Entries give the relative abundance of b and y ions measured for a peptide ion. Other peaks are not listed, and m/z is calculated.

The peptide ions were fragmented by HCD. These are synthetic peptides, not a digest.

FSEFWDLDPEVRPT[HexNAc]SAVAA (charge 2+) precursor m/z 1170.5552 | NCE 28
235.108	9	b2
364.150	57	b3
511.219	35	b4
697.298	14	b5
812.325	37	b6
925.409	32	b7
975.511	17	y8
988.984	16	y16 2+
1040.436	59	b8
1300.674	100	y11
1415.701	32	y12
1643.812	14	y14

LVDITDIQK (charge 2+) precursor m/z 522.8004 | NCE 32
147.113	6	y1
213.160	35	b2
275.171	25	y2
328.187	28	b3
388.255	17	y3
503.282	12	y4
604.330	36	y5
657.345	3	b6
717.414	20	y6
832.441	100	y7
931.509	17	y8

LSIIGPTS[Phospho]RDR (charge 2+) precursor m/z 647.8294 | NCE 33
175.119	100	y1
201.123	87	b2
314.207	31	b3
434.687	25	y7 2+
491.229	42	y8 2+
868.367	27	y7

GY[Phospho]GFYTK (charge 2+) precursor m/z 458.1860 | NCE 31
147.113	47	y1
248.160	79	y2
301.058	65	b2
358.080	58	b3
411.224	52	y3
505.148	15	b4
558.292	16	y4
615.314	100	y5
668.212	3	b5
858.343	9	y6

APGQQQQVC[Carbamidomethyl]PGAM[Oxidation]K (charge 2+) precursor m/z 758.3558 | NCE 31
147.113	11	y1
169.097	15	b2
226.119	12	b3
294.148	24	y2
354.177	26	b4
365.185	10	y3
422.207	8	y4
482.236	15	b5
519.260	100	y5
610.294	11	b6
679.290	47	y6
722.837	52	y13 2+
738.353	17	b7
778.359	18	y7
837.421	25	b8
906.417	18	y8
997.452	30	b9
1034.476	21	y9
1151.526	8	b11
1162.534	15	y10
1222.563	7	b12
1347.614	15	y12

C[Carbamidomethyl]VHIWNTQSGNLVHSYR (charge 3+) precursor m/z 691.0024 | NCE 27
175.119	14	y1
281.640	21	y4 2+
331.174	15	y5 2+
387.716	4	y6 2+
397.165	57	b3
405.689	4	b6 2+
425.214	33	y3
444.738	4	y7 2+
456.213	21	b7 2+
473.249	18	y8 2+
510.249	28	b4
516.765	23	y9 2+
520.243	6	b8 2+
562.273	93	y4
563.759	7	b9 2+
631.318	6	y11 2+
649.291	24	b11 2+
661.342	62	y5
688.339	22	y12 2+
696.329	17	b5
705.833	32	b12 2+
774.426	19	y6
781.379	100	y13 2+
810.372	24	b6
823.896	18	b14 2+
837.921	40	y14 2+
888.469	18	y7
906.450	49	y15 2+
911.419	20	b7
945.490	32	y8
1032.522	64	y9
1039.478	14	b8
1126.510	5	b9
1160.581	8	y10
1297.574	14	b11

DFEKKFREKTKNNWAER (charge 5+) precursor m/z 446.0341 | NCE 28
175.119	19	y1
188.103	2	y3 2+
263.103	7	b2
281.143	2	y4 2+
304.162	55	y2
375.199	100	y3
392.145	1	b3
437.235	3	b10 3+
459.233	6	y7 2+
476.256	1	b7 2+
479.933	3	b11 3+
517.947	7	b12 3+
526.943	7	y12 3+
555.962	19	b13 3+
561.278	10	y4
569.641	8	y13 3+
573.804	2	y9 2+
604.825	2	b9 2+
612.339	7	y14 3+
617.988	2	b14 3+
655.349	2	b10 2+
675.321	2	y5

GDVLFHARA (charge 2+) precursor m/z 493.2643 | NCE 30
173.056	5	b2
227.630	12	y4 2+
246.156	5	y2
272.124	56	b3
301.164	19	y5 2+
317.193	19	y3
335.171	2	b6 2+
357.706	27	y6 2+
385.208	11	b4
407.240	24	y7 2+
448.741	5	b8 2+
454.252	60	y4
464.754	6	y8 2+
532.277	2	b5
601.320	100	y5
669.336	5	b6
714.405	44	y6
813.473	5	y7

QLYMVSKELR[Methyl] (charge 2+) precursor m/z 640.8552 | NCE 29
189.135	11	y1
242.150	31	b2
302.219	27	y2
373.232	3	y6 2+
405.213	25	b3
431.261	4	y3
438.752	14	y7 2+
520.284	39	y8 2+
536.254	3	b4
559.356	11	y4
576.826	15	y9 2+
646.388	76	y5
745.457	49	y6
876.497	60	y7
979.492	4	b8
1039.560	100	y8
1152.645	3	y9

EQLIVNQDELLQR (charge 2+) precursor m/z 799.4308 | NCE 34
175.119	25	y1
258.108	74	b2
303.178	13	y2
371.193	61	b3
416.262	13	y3
484.277	10	b4
529.346	11	y4
583.345	3	b5
658.388	25	y5
773.415	18	y6
901.474	18	y7
1015.517	74	y8
1069.516	2	b9
1114.585	100	y9
1227.669	33	y10
1340.753	3	y11